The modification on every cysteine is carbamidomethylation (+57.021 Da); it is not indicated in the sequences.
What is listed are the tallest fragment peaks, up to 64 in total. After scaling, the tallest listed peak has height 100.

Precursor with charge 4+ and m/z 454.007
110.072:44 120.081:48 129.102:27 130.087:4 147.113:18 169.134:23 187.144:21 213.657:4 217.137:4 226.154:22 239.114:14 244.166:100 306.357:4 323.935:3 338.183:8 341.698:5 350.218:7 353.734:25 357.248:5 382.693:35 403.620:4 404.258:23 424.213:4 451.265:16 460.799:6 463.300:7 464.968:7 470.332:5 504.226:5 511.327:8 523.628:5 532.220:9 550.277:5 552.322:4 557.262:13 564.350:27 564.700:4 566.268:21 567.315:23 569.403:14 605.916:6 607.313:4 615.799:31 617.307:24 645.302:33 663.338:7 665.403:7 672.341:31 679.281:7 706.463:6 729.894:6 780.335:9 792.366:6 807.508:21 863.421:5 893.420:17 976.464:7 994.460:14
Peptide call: LMRN[+0.9840]EFTITHVLIPK 99%
Formula: C83H137N21O22S
Calculated mass: 1811.9968 Da
Protein match: STAM-binding protein (STAMBP, O95630)
Residues: 289-303
Order not fixed by the main ion series: R3-E5
Matched peaks: [(110.072, "imm(H)"), (120.081, "imm(F)"), (129.102, "y1-H2O"), (130.087, "y1-NH3"), (147.113, "y1"), (217.137, "a2"), (226.154, "y2-H2O"), (239.114, "int(TH)"), (244.166, "y2"), (338.183, "int(THV)"), (350.218, "int(HVL)"), (353.734, "y6++"), (357.248, "y3"), (404.258, "y7++"), (451.265, "int(ITHV)"), (460.799, "y8++"), (463.300, "int(HVLI)"), (470.332, "y4"), (511.327, "y9++"), (523.628, "y13+++"), (532.220, "int(MRN[+0.9840]E)"), (567.315, "y14+++"), (569.403, "y5"), (617.307, "a5"), (645.302, "b5"), (663.338, "b11-H2O++"), (672.341, "b11++"), (706.463, "y6"), (792.366, "b6"), (807.508, "y7"), (893.420, "b7")]

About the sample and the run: The biological material was derived from Homo sapiens. Digestion protease: trypsin. Precursor fragmentation: HCD.